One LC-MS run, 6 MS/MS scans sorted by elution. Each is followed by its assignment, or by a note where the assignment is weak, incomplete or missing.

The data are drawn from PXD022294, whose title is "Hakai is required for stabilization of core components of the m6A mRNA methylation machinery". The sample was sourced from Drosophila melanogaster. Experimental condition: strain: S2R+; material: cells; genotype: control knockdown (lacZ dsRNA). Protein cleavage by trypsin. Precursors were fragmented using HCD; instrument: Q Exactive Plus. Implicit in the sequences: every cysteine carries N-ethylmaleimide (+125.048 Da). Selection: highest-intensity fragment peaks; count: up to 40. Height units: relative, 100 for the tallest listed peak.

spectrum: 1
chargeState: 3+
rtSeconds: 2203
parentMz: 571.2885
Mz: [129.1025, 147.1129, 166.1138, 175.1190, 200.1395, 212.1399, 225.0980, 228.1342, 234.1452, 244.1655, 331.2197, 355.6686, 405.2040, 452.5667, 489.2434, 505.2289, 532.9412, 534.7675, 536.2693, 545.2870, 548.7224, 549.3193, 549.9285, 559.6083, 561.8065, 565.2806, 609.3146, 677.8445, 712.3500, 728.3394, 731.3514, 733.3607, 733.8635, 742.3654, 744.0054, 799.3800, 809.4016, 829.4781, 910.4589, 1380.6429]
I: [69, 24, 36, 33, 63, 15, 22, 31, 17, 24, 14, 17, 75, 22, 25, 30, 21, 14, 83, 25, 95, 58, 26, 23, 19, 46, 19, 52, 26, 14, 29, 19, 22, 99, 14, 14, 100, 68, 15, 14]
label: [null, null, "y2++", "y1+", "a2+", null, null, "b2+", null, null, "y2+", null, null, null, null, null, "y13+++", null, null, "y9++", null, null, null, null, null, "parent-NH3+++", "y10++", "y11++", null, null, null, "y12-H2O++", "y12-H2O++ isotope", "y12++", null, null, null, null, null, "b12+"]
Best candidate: NLEHQLGTEDKDRR isolated at M+1 (prob. 90%)
Elemental formula: C69H115N25O26 | Intensity explained: 35%

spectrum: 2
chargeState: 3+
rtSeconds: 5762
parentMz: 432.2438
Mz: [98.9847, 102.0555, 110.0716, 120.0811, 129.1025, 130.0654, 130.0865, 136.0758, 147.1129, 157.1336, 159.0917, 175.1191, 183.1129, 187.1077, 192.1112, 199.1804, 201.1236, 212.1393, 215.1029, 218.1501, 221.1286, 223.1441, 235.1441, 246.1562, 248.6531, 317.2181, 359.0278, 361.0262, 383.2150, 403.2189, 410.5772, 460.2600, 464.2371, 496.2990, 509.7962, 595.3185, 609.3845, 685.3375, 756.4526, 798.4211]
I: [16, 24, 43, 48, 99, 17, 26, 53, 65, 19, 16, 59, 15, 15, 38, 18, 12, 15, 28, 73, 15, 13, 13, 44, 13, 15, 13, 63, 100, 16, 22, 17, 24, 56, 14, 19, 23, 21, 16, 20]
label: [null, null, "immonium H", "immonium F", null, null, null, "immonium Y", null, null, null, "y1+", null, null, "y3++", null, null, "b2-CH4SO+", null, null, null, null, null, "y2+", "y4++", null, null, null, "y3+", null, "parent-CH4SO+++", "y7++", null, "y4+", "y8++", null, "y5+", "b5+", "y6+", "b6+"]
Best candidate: M(ox)KVYFLIHAR isolated at M+1 (prob. 99%)
Elemental formula: C61H96N16O13S | Intensity explained: 49%

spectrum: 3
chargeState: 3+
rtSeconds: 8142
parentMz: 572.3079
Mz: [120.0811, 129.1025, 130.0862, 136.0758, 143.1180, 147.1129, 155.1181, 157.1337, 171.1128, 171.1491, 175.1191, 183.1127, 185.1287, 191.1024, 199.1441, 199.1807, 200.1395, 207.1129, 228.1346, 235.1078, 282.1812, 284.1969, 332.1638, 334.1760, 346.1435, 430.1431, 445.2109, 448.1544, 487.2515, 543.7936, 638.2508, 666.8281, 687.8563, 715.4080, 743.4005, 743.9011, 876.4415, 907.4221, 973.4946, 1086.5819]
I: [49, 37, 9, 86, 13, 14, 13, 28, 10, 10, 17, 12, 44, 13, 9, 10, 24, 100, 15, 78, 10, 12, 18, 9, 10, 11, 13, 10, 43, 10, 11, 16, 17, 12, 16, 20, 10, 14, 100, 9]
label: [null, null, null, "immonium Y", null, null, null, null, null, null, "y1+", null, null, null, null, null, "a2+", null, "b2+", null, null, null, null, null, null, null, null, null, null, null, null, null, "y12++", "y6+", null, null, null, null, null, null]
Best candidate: NILPNGLYDPN(deam)SKIR (prob. 45%)

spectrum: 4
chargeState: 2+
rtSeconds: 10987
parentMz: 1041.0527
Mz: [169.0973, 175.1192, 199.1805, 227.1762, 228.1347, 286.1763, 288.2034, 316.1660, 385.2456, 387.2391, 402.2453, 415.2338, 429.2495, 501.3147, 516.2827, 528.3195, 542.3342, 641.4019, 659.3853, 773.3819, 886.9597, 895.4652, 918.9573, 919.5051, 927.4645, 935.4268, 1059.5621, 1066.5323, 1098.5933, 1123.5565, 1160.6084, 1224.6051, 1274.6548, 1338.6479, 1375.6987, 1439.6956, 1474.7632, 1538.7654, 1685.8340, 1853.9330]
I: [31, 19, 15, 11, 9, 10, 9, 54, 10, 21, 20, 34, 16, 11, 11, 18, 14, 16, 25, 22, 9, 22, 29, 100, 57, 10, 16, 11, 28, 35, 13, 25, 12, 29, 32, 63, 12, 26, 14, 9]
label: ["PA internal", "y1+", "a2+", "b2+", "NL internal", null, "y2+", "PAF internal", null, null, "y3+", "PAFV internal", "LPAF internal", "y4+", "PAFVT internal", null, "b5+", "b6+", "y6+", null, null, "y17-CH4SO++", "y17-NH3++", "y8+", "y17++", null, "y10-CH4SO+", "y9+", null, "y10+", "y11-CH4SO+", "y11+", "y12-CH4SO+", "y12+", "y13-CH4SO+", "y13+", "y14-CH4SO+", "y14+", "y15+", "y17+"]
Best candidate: LLPAFVTNTGM(ox)PYGTVNLR isolated at M+1 (prob. 99%)
Elemental formula: C94H150N24O27S | Intensity explained: 86%

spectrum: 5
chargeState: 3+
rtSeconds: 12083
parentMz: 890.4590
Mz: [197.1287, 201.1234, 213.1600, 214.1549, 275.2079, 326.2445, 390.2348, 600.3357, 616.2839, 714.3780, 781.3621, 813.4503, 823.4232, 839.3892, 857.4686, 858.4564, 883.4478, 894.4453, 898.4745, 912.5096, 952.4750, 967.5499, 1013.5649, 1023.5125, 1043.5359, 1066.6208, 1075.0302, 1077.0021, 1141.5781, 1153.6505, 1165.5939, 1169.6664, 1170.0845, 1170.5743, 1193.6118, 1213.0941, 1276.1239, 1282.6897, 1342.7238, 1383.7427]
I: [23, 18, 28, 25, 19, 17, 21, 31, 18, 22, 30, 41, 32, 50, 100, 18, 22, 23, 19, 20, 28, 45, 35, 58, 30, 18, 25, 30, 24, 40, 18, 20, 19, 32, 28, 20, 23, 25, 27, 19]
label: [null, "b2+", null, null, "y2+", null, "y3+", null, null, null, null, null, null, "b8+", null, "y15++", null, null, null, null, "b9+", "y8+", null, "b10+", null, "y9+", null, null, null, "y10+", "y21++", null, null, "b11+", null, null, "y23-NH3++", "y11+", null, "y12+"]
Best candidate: VTHSDALDIAFNTESVTSYLIDKK isolated at M+2 (prob. 99%)
Elemental formula: C118H187N29O41 | Intensity explained: 38%

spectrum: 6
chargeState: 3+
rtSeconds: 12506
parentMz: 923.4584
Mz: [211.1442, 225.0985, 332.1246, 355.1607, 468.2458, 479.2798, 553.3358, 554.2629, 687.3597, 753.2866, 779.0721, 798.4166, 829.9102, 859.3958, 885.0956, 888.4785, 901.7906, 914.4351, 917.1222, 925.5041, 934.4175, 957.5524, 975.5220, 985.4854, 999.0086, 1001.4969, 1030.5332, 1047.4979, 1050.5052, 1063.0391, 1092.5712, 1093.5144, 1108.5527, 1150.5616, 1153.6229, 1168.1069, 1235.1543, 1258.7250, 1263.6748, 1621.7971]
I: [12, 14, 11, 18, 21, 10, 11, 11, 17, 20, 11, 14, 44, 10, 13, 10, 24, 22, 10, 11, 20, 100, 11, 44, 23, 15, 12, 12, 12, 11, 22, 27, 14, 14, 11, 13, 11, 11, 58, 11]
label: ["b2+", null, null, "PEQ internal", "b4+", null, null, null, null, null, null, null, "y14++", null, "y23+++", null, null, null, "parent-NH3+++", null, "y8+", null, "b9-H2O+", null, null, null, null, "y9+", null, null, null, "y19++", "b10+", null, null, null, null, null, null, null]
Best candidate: LPEQLSEPVDPQSWLLHASM(ox)YGPR isolated at M+2 (prob. 90%)
Elemental formula: C124H188N32O38S | Intensity explained: 26%